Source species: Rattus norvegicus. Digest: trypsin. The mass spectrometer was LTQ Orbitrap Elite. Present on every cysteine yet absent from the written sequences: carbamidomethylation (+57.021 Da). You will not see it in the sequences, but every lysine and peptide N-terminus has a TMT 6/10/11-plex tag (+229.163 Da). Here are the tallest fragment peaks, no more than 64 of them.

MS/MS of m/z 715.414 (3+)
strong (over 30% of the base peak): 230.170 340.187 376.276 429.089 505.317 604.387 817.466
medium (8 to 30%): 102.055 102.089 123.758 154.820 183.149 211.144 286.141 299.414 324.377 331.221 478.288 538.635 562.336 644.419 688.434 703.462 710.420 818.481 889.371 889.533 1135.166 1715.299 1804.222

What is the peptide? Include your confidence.
TFPLEPLEVGEVVEK (0.99)

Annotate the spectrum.
376.276 y1; 505.317 y2; 604.387 y3; 703.462 y4; 889.533 y6; 331.221 b1; 478.288 b2; 688.434 b4; 817.466 b5; 183.149 int PL-28; 211.144 int PL; 286.141 int EVG; 340.187 int PLE; 102.055 imm(E); 230.170 intact tag

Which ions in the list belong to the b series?
b1, b2, b4 and b5.

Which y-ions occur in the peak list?
y1, y2, y3, y4 and y6.